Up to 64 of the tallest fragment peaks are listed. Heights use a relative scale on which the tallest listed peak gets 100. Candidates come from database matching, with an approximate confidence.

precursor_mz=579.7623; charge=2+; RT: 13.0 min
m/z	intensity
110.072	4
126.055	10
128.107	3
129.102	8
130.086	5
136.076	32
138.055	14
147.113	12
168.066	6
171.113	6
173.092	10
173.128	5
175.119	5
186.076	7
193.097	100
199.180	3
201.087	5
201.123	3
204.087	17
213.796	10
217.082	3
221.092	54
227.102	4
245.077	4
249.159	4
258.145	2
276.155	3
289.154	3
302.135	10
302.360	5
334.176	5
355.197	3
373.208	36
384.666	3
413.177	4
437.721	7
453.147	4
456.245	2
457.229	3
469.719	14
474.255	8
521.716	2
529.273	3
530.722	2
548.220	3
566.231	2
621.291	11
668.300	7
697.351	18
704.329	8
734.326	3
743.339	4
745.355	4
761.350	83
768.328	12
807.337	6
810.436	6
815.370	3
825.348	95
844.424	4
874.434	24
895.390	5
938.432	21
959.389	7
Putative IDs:
#1 GYIGM[Oxidation]M[Oxidation]TPEK (0.99)
Modified residues: oxidation on M5 and oxidation on M6; Molecular formula: C49H79N11O17S2; Calculated mass: 1157.5097 Da; Precursor error: +0.3 ppm; Explained intensity: 74%; Bond coverage: 8 of 9; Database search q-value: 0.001
Interpreted peaks:
y1: 147.113
y2: 276.155
y3: 373.208
y4: 474.255
y5: 621.291
y6: 768.328
y6 2+: 384.666
y7: 825.348
y7 2+: 413.177
y8: 938.432
y8 2+: 469.719
b2: 221.092
b3: 334.176
y1-H2O: 129.102
y1-NH3: 130.086
y2-H2O: 258.145
y3-H2O: 355.197
y4-H2O: 456.245
y4-NH3: 457.229
y6-CH4SO: 704.329
y7-CH4SO: 761.350
y7-H2O: 807.337
y8-CH4SO: 874.434
y8-CH4SO 2+: 437.721
a2: 193.097
internal-IG: 171.113
internal-PE: 227.102
internal-GM[Oxidation]M[Oxidation]T: 453.147
Imm-Y: 136.076

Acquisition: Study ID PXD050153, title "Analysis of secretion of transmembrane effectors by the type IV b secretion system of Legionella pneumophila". The biological material was derived from Legionella pneumophila. The study asks how transmembrane-domain effectors of Legionella pneumophila are secreted by the type IVb (Dot/Icm) secretion system. Bacterial crude membranes were separated on a sucrose density gradient into 12 fractions, and fractions were analysed by in-gel digestion and LC-MS/MS to profile effector localisation. Some inner membrane samples were urea-extracted before analysis. Enzymatic digestion was performed using trypsin. Instrument and fragmentation method: Q Exactive, HCD.